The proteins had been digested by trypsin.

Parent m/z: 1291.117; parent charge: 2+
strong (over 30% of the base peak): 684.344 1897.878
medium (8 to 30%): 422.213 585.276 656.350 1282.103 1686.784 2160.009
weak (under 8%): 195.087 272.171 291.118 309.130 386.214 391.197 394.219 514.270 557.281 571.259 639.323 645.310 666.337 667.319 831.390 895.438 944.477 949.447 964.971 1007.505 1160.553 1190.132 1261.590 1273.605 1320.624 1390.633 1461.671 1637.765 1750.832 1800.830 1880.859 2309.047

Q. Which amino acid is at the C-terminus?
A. It is arginine (R).

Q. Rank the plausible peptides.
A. HGNIYVPNPQAETSEIWMQNPR
Estimated confidence: very high

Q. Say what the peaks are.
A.
195.087: b2
272.171: y2
291.118: b3-H2O
309.130: b3
386.214: y3
391.197: int(NIY)
394.219: a4
422.213: b4
514.270: y4
557.281: a5
585.276: b5
645.310: y5
656.350: a6
666.337: b6-H2O
667.319: b6-NH3
684.344: b6
831.390: y6
895.438: b8
944.477: y7
949.447: y16²⁺
1160.553: y9
1261.590: y10
1282.103: p-H2O²⁺
1320.624: b12
1390.633: y11
1461.671: y12
1637.765: b15
1686.784: y14
1750.832: b16
1800.830: y15
1880.859: y16-NH3
1897.878: y16
2160.009: y18

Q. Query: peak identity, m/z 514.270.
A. The ion at m/z 514.270 is y4, corresponding to the last 4 residues (QNPR), charge 1+.

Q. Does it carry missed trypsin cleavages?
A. Missed cleavages: none.

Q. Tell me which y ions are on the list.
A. y2, y3, y4, y5, y6, y7, y9, y10, y11, y12, y14, y15, y16 and y18.